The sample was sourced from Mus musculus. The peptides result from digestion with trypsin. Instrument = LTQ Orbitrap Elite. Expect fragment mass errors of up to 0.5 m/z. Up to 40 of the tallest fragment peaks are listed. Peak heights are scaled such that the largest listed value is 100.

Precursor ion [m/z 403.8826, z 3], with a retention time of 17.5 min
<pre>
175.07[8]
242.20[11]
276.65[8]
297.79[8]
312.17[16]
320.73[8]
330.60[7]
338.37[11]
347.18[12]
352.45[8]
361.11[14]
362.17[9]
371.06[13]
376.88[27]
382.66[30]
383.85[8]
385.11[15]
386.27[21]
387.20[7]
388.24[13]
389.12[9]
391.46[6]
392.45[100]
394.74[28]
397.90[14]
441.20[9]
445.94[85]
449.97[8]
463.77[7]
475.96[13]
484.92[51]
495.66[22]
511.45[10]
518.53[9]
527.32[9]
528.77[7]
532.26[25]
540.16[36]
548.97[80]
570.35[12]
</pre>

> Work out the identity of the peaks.
175.07 [y1+], 242.20 [b2+], 312.17 [y2+], 320.73 [b5++], 441.20 [y3+], 449.97 [b7++], 484.92 [y7++], 511.45 [b4+], 518.53 [b8++], 548.97 [y8++], 570.35 [y4+]

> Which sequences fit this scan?
* LQRLEEEHR	very high

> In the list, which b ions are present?
b2, b4, b5, b7 and b8.

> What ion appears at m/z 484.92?
The annotation at m/z 484.92 is y7++, which stands for the last 7 residues (RLEEEHR), charge 2+.